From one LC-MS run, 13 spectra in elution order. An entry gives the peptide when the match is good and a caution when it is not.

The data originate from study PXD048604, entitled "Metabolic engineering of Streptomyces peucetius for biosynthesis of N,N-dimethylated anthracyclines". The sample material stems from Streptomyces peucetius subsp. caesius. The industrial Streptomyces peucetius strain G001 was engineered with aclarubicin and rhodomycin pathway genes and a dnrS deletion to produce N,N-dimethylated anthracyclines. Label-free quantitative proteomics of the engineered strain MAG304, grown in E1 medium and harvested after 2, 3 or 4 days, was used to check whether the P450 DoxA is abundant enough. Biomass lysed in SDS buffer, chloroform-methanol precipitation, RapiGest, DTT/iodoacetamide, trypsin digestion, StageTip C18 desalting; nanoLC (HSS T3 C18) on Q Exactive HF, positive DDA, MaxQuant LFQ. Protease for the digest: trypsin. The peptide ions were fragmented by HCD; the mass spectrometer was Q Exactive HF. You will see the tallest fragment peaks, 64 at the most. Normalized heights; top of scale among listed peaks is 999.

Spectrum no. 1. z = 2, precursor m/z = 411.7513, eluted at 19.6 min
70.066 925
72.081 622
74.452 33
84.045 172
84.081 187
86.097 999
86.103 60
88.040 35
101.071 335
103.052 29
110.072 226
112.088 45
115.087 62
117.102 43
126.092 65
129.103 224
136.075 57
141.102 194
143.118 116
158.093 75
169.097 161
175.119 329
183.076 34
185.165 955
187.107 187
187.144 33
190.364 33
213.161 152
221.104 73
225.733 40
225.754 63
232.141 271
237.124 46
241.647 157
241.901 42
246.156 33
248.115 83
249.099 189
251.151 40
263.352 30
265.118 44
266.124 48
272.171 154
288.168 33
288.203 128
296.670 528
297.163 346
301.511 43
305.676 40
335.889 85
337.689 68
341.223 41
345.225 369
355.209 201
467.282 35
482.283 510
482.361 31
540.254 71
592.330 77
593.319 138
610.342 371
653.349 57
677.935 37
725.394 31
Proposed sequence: LVQHLGR, very likely
Theoretical neutral mass: 821.4872 Da | Share of listed intensity explained: 59% | Stretches of unproven order: none
Fragment ions: 72.081: V immonium, 84.045: Q-NH3 immonium, 86.097: L/I immonium, 101.071: Q immonium, 110.072: H immonium, 112.088: R-NH3 immonium, 158.093: y1-NH3, 175.119: y1, 185.165: a2, 213.161: b2, 232.141: y2, 241.647: y4++, 251.151: internal HL, 266.124: internal QH, 297.163: y5-NH3++, 305.676: y5++, 341.223: b3, 345.225: y3, 355.209: y6++, 482.283: y4, 593.319: y5-NH3, 610.342: y5

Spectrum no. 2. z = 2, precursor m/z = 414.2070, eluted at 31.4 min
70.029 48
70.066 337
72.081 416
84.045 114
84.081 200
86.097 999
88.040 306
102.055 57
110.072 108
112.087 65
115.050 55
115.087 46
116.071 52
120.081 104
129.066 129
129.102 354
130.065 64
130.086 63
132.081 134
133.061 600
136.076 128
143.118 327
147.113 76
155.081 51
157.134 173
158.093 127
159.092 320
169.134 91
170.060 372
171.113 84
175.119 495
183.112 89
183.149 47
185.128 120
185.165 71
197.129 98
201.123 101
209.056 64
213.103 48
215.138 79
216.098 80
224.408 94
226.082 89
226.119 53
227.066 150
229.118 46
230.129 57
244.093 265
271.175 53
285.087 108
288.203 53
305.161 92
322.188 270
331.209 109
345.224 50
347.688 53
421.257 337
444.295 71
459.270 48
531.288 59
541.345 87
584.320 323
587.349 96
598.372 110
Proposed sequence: none found

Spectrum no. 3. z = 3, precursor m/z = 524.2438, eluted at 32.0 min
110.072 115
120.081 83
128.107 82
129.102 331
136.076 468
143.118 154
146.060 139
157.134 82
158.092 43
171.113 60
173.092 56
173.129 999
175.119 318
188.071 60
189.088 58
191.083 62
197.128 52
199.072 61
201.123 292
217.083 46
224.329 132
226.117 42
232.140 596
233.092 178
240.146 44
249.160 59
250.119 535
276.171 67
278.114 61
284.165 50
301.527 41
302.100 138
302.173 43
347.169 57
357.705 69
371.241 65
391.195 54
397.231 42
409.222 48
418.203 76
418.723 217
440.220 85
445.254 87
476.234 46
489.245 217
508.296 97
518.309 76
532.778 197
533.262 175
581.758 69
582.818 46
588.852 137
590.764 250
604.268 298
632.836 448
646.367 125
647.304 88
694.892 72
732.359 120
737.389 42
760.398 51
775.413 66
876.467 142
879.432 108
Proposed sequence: YGGLDYAPSADQASR, long shot
Fragment ions: 136.076: Y immonium, 158.092: y1-NH3, 175.119: y1, 250.119: a3, 278.114: b3, 391.195: b4, 533.262: y10++, 581.758: y11-H2O++, 590.764: y11++, 647.304: y6

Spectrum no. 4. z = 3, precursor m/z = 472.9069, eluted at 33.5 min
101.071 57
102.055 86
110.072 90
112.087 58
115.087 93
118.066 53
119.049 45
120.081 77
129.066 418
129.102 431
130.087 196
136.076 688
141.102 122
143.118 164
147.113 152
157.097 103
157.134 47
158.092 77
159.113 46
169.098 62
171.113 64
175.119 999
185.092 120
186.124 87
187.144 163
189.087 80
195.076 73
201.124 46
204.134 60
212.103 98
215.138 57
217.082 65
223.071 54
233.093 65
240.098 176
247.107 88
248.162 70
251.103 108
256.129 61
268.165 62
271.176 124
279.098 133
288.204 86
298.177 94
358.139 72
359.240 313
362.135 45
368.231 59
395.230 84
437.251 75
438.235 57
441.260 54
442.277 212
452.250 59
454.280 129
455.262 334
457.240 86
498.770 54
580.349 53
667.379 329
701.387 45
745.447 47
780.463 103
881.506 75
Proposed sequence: unassigned

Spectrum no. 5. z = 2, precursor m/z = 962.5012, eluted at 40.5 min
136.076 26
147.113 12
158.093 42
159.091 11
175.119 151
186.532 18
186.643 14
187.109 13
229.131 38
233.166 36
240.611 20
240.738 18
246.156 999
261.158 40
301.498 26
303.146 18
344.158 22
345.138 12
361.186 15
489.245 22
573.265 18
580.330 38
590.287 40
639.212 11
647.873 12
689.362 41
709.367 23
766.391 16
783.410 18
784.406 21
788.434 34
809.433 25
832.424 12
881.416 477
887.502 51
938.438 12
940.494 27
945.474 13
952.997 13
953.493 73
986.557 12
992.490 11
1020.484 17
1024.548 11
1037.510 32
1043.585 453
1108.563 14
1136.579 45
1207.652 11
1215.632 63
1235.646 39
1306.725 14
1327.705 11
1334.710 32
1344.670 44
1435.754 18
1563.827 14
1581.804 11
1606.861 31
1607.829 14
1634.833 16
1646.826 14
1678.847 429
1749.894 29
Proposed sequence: ADSLEHALSLAVEARDAR, toss-up
Fragment ions: 158.093: y1-NH3, 175.119: y1, 229.131: y2-NH3, 246.156: y2, 344.158: y3-NH3, 361.186: y3, 953.493: precursor-H2O++, 1037.510: b10, 1108.563: b11, 1207.652: b12, 1563.827: b15, 1678.847: b16, 1749.894: b17

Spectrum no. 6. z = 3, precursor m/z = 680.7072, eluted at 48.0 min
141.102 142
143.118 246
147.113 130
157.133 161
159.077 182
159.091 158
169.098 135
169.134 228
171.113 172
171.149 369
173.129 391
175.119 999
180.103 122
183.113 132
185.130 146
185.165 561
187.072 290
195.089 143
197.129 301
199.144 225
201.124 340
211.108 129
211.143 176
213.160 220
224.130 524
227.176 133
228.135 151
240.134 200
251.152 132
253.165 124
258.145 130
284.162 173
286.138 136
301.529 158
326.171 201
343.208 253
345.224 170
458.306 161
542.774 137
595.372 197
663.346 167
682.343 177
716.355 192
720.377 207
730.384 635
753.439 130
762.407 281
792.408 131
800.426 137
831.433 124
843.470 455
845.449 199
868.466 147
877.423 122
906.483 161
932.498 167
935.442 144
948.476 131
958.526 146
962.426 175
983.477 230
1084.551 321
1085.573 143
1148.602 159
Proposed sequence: IRYPAELLTDDGTHLAVR, very likely
Theoretical neutral mass: 2039.0800 Da | Share of listed intensity explained: 28% | Stretches of unproven order: I1-A5, G12-T13, A16-V17
Fragment ions: 175.119: y1, 253.165: b2-NH3, 345.224: y3, 458.306: y4, 542.774: y10++, 595.372: y5, 720.377: y13++, 730.384: b6, 753.439: y7, 843.470: b7, 868.466: y8, 983.477: y9, 1084.551: y10

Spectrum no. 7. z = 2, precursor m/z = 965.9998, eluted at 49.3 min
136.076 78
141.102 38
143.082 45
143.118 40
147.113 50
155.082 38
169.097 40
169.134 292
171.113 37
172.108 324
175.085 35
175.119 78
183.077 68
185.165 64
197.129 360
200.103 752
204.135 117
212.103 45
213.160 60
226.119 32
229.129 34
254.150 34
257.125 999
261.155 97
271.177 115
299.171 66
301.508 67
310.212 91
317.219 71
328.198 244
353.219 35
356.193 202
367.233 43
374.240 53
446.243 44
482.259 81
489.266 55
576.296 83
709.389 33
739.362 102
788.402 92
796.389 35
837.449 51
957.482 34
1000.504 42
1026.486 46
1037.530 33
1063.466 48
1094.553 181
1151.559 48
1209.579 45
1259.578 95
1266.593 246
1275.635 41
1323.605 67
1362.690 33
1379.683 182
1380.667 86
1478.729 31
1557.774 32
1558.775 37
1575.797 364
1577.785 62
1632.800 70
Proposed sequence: no reliable match

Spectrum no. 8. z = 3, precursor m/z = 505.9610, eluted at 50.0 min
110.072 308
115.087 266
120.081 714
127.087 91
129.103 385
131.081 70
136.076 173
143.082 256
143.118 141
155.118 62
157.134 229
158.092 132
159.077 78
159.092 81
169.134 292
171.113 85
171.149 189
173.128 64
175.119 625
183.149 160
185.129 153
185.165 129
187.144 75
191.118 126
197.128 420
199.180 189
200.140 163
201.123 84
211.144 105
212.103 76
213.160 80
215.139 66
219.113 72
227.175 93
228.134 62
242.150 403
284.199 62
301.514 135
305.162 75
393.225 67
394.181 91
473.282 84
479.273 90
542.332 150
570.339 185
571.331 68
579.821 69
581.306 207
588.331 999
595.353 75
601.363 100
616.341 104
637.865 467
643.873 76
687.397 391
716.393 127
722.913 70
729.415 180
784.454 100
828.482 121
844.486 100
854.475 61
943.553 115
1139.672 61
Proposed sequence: AAVVPIRLDTSAFR, near certain
Theoretical neutral mass: 1514.8569 Da | Share of listed intensity explained: 57% | Stretches of unproven order: P5-D9, T10-S11, A12-F13
Fragment ions: 115.087: a2, 120.081: F immonium, 131.081: internal SA-CO, 143.082: b2, 143.118: internal AV-CO, 158.092: y1-NH3, 159.077: internal SA, 169.134: internal VP-CO, 171.113: internal AV, 175.119: y1, 183.149: internal PI-CO, 191.118: internal AF-CO, 197.128: internal VP, 211.144: internal PI, 219.113: internal AF, 242.150: b3, 305.162: y2-NH3, 393.225: y3, 579.821: y10-NH3++, 581.306: y5, 588.331: y10++, 595.353: internal PIRLD, 637.865: y11++, 687.397: y12++, 722.913: y13++

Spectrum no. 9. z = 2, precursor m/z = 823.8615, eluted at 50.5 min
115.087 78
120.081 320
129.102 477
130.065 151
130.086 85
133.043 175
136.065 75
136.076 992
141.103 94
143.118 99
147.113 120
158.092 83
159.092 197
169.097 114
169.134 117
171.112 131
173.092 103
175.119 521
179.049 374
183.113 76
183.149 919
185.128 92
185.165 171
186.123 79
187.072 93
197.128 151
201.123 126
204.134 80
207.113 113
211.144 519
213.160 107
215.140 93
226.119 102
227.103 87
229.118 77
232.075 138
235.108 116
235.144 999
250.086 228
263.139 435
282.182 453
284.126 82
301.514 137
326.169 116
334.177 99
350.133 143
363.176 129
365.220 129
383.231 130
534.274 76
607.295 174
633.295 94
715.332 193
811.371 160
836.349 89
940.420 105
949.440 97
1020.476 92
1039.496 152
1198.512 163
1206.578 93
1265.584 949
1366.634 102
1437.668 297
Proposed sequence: no peptide assigned
A peptide near this m/z would explain some peaks: PIATPEVYNEMLDR (2+, m/z 824.41): 175.119: y1, 211.144: b2, 282.182: b3, 383.231: b4, 534.274: y4, 940.420: y7, 1265.584: y10, 1366.634: y11, 1437.668: y12

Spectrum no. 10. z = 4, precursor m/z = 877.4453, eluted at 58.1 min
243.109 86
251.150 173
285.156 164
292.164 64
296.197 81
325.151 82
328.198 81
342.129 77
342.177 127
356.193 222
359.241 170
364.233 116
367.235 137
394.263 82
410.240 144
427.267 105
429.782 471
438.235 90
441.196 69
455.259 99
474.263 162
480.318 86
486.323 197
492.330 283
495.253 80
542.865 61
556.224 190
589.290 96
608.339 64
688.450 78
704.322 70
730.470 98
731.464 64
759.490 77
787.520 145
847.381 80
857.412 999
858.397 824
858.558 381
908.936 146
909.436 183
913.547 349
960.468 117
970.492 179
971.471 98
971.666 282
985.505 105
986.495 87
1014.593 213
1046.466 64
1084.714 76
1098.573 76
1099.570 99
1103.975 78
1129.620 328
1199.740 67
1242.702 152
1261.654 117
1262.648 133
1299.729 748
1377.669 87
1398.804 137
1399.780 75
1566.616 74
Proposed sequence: unknown
A peptide near this m/z would explain some peaks: IGNAVGLDTPASAVSLLR (2+, m/z 877.50): 285.156: b3, 356.193: b4, 455.259: b5, 913.547: y9, 1014.593: y10, 1129.620: y11, 1242.702: y12, 1299.729: y13, 1398.804: y14

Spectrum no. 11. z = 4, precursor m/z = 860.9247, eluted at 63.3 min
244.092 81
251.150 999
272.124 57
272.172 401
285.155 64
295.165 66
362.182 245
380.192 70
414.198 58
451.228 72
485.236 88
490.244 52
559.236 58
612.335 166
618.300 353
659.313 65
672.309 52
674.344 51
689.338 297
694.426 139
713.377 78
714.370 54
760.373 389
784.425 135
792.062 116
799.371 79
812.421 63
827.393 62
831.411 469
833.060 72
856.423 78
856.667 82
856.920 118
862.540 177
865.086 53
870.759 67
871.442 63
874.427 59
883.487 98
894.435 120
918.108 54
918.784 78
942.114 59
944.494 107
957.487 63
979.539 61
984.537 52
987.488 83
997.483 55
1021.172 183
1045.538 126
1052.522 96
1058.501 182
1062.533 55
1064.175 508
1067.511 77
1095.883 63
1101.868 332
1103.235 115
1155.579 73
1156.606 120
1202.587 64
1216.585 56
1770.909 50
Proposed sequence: unidentified

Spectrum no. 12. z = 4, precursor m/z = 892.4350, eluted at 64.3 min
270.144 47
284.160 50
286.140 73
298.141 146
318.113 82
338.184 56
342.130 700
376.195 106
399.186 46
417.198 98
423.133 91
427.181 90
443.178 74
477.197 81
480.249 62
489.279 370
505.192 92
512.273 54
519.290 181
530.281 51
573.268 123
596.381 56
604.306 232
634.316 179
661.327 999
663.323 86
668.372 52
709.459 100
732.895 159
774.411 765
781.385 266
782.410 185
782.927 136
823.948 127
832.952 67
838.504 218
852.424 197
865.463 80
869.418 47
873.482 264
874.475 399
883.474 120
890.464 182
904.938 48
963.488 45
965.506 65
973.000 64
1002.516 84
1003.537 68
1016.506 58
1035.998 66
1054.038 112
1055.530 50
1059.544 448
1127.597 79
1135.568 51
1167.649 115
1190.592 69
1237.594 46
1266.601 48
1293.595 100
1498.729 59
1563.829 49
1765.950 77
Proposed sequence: unknown

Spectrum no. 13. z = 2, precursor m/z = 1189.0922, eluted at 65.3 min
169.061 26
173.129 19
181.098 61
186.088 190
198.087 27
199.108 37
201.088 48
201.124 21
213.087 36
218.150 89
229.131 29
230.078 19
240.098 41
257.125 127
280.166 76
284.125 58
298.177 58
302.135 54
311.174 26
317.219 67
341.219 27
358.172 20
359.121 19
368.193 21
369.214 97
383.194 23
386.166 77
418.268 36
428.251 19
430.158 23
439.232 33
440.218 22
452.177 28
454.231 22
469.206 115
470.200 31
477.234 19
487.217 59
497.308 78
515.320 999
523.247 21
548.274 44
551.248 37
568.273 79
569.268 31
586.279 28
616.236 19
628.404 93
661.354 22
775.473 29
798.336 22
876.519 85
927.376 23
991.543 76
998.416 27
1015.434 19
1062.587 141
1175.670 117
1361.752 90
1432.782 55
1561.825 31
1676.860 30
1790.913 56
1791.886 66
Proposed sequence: unknown